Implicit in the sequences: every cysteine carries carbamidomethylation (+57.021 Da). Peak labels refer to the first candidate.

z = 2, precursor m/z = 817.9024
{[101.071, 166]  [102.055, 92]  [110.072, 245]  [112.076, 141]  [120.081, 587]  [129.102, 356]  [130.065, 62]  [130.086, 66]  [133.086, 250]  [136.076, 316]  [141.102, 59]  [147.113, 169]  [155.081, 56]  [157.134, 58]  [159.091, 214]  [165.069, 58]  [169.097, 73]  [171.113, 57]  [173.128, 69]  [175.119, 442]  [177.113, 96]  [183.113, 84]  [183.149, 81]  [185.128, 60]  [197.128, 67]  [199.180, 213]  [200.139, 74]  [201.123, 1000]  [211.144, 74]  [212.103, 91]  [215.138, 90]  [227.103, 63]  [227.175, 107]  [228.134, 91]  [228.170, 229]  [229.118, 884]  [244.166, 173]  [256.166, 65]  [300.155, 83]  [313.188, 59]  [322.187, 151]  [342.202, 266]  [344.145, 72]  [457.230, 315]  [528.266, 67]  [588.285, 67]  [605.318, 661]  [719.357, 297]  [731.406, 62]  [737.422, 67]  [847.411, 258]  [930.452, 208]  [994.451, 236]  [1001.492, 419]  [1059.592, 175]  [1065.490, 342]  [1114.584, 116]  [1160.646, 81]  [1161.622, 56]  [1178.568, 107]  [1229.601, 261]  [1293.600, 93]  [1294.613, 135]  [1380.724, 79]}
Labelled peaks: 101.071 -> Q immonium, 120.081 -> F immonium, 157.134 -> int. LA-CO, 159.091 -> W immonium, 175.119 -> y1, 185.128 -> int. LA, 199.180 -> int. LL-CO, 201.123 -> a2, 212.103 -> int. NP, 227.175 -> int. LL, 229.118 -> b2, 300.155 -> int. DLA, 322.187 -> y2, 342.202 -> b3, 457.230 -> b4, 588.285 -> y4-NH3, 605.318 -> y4, 719.357 -> y5, 847.411 -> y6, 930.452 -> y7-CH4SO, 994.451 -> y7, 1001.492 -> y8-CH4SO, 1065.490 -> y8, 1178.568 -> y9, 1229.601 -> y10-CH4SO, 1293.600 -> y10, 1294.613 -> y10 isotope
Candidate peptides:
1. DLLDLAM[+15.9949]QNPWFR (0.99)
Modified residues: oxidation on M7; Molecular formula: C74H111N19O21S; Theoretical neutral mass: 1633.7923 Da; Error: -1.2 ppm; Protein: ATP-dependent RNA helicase DDX42 (ddx42, F1QSB8); Taxon: Danio rerio

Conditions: The sample was obtained from Danio rerio. Experimental condition: material: larval heads. enzyme=trypsin. The spectra were recorded on Q Exactive. Where isotope peaks gave a fragment's charge, it was converted to its singly charged m/z.